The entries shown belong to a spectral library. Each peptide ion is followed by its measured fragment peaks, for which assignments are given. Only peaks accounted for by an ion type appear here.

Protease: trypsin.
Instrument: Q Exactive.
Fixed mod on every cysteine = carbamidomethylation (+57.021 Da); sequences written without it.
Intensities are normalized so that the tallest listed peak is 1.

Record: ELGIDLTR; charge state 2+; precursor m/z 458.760
102.056 [0.113] = a1
112.088 [0.048] = imm R-17
158.093 [0.129] = y1-17
175.119 [0.392] = y1
201.124 [0.124] = int(ID-28)
215.140 [0.753] = a2
225.124 [0.317] = b2-18
229.119 [0.079] = int(ID)
243.134 [0.020] = b2
259.141 [0.201] = y2-17
276.168 [0.157] = y2
282.143 [0.017] = b3-18
286.141 [0.170] = int(GID)
312.155 [0.017] = int(DLT-18)
330.166 [0.038] = int(DLT)
371.239 [0.014] = y3-18
372.226 [0.034] = y3-17
389.253 [0.589] = y3
399.225 [0.033] = int(LGID)
486.270 [0.017] = y4-18
487.252 [0.051] = y4-17
504.279 [1.000] = y4
617.362 [0.079] = y5
656.375 [0.013] = y6-18
657.362 [0.034] = y6-17
674.384 [0.982] = y6
787.473 [0.022] = y7
Est. probability: 99%

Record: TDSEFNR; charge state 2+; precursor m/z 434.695
112.087 [0.029] = imm R-17
120.081 [1.000] = imm F
158.092 [0.050] = y1-17
175.119 [0.194] = y1
189.087 [0.231] = a2
199.071 [0.029] = b2-18
217.081 [0.207] = b2
262.118 [0.026] = int(FN)
272.135 [0.064] = y2-17
286.104 [0.018] = b3-18
289.162 [0.052] = y2
419.202 [0.059] = y3-17
547.262 [0.022] = y4-18
565.269 [0.040] = y4
652.305 [0.396] = y5
767.330 [0.074] = y6
Est. probability: 99%

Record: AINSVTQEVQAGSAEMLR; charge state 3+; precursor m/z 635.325
102.056 [0.181] = imm E
129.067 [0.090] = int(AG)
157.134 [0.786] = a2
158.093 [0.050] = y1-17
175.119 [0.322] = y1
183.077 [0.075] = int(AE-18)
183.114 [0.071] = int(VT-18)
185.129 [0.298] = b2
187.108 [0.038] = int(SV)
198.088 [0.082] = int(AGS-18)
200.103 [0.072] = int(QA)
201.088 [0.060] = int(AE)
201.124 [0.131] = int(VT)
211.108 [0.026] = int(EV-18)
216.098 [0.036] = int(AGS)
228.135 [0.120] = int(IN)
229.119 [0.036] = int(EV)
230.114 [0.261] = int(TQ)
240.098 [0.041] = int(QE-18)
258.108 [0.100] = int(QE)
271.177 [0.099] = a3
283.141 [0.134] = int(NSV-18)
288.122 [0.028] = int(SAE)
288.203 [0.043] = y2
299.172 [0.093] = b3
301.152 [0.175] = int(NSV)
339.166 [0.070] = int(QEV-18)
345.141 [0.030] = int(GSAE)
357.177 [0.056] = int(QEV)
359.157 [0.183] = int(TQE)
368.195 [0.182] = b4-18
386.205 [0.062] = b4
419.245 [0.269] = y3
458.225 [0.056] = int(VTQE)
467.267 [0.108] = b5-18
485.273 [0.025] = b5
531.262 [0.026] = y4-17
548.288 [0.251] = y4
568.308 [0.026] = b6-18
619.325 [0.222] = y5
706.356 [0.287] = y6
714.375 [0.029] = b7
745.371 [0.026] = y7-18
746.354 [0.044] = y7-17
763.380 [1.000] = y7
816.406 [0.068] = y8-18
825.417 [0.026] = b8-18
826.400 [0.030] = b8-17
834.417 [0.977] = y8
843.419 [0.108] = b8
944.460 [0.216] = y9-18
945.445 [0.273] = y9-17
962.475 [0.578] = y9
1061.541 [0.120] = y10
1190.588 [0.088] = y11
Est. probability: 99%